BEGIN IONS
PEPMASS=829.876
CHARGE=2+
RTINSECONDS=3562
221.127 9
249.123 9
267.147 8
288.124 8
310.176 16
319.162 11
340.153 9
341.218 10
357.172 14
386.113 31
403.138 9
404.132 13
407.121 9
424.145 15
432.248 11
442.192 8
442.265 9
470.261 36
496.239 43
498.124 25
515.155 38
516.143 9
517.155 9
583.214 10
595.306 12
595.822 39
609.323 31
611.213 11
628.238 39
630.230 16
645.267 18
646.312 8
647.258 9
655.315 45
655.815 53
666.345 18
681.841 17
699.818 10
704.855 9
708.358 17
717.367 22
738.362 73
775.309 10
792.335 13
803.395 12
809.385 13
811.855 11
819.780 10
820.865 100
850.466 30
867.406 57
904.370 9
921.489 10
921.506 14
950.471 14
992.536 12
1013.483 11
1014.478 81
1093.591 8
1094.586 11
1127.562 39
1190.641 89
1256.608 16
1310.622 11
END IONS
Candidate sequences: {"QNC(cam)ELFEQ(deam)LGEYK": "firm, 99%"}
Mods: carbamidomethylation on C3 and deamidation on Q8
Elemental formula: C72H107N17O26S
Intensity explained: 45%
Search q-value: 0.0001
Source protein: Albumin (ALB, P02768)
Position in protein: 414-426
Protein's organism: Homo sapiens
Measured neutral mass: 1657.737 Da
Fragment annotation: {"y2": 310.18, "b3-NH3": 386.11, "b3": 403.14, "y4": 496.24, "b4-NH3": 515.16, "y5": 609.32, "b5-NH3": 628.24, "b5": 645.27, "y11-H2O^2": 699.82, "y6": 738.36, "b6-NH3": 775.31, "b6": 792.34, "prec-H2O^2": 820.87, "y7": 867.41, "y8": 1014.48, "y9": 1127.56, "y10": 1256.61}

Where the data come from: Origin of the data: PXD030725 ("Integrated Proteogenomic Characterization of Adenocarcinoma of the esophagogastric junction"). This one is from Homo sapiens. Experimental condition: material: esophagogastric junction tissue. The peptides result from digestion with trypsin. Data were collected on autoflex.